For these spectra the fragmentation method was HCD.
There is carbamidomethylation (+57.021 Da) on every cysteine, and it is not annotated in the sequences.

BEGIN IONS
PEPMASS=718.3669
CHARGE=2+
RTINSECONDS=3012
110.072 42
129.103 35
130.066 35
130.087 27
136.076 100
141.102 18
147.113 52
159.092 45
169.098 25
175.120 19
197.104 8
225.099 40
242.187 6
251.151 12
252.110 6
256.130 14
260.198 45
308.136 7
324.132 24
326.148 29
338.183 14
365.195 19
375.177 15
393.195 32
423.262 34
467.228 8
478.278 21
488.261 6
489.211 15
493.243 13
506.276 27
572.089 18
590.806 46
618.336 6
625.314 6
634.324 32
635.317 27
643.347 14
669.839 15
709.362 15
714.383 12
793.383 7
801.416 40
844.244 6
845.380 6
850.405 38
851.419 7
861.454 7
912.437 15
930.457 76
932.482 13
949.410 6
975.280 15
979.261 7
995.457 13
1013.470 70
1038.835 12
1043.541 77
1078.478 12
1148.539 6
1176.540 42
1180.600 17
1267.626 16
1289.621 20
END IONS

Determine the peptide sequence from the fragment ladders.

The neutral mass of the precursor (m/z 718.3669, 2+) is 1434.719 Da.

With water plus a proton (19.018) as the starting point, the y ladder from the C-terminus reads:
y1 147.113: +128.095 = K
y2 260.198: +113.085 = L/I
y3 423.262: +163.064 = Y
y5 643.347: +220.085 = perhaps G + Y (order unknown)
y6 714.383: +71.036 = A
y7 801.416: +87.033 = S
y8 930.457: +129.041 = E
y9 1043.541: +113.084 = L/I
y10 1180.600: +137.059 = H
y11 1267.626: +87.026 = S
Taking the last y ion from MH+ leaves 168.10 = perhaps A + P (order unknown)

Stepping through the b ions from the N-terminus, beginning from a proton (1.007):
b2 169.098: +168.091 = perhaps A + P (order unknown)
b3 256.130: +87.032 = S
b4 393.195: +137.065 = H
b5 506.276: +113.081 = L/I
b6 635.317: +129.041 = E
b8 793.383: +158.066 = perhaps A + S, or G + T (order unknown)
b9 850.405: +57.022 = G
b10 1013.470: +163.065 = Y
b11 1176.540: +163.070 = Y
b12 1289.621: +113.081 = L/I
From: last b ion; to: whole peptide (MH+ - H2O); difference: 128.09 = K

These singly charged ions give only part of the sequence: (168.091 Da)SHLESAGYYLK. Mass does not tell L from I, so L stands for either.

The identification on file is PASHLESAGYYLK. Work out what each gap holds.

The gap of 168.091 is PA, calculated 168.090.
Total: 1434.714 Da calculated, 1434.719 Da from the precursor.

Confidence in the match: 0.99
Fragment matches: 110.072 Imm-H, 129.103 y1-18, 130.087 y1-17, 136.076 Imm-Y, 141.102 a2, 147.113 y1, 169.098 b2, 197.104 SH-28 internal, 225.099 SH internal, 242.187 y2-18, 251.151 HL internal, 256.130 b3, 260.198 y2, 338.183 SHL internal, 365.195 a4, 375.177 b4-18, 393.195 b4, 423.262 y3, 467.228 SHLE internal, 478.278 a5, 488.261 b5-18, 506.276 b5, 590.806 y10^2, 625.314 y11-18^2, 634.324 y11^2, 635.317 b6, 643.347 y5, 669.839 y12^2, 709.362 precursor-18^2, 714.383 y6, 793.383 b8, 801.416 y7, 850.405 b9, 912.437 y8-18, 930.457 y8, 995.457 b10-18, 1013.470 b10, 1043.541 y9, 1148.539 a11, 1176.540 b11, 1180.600 y10, 1267.626 y11, 1289.621 b12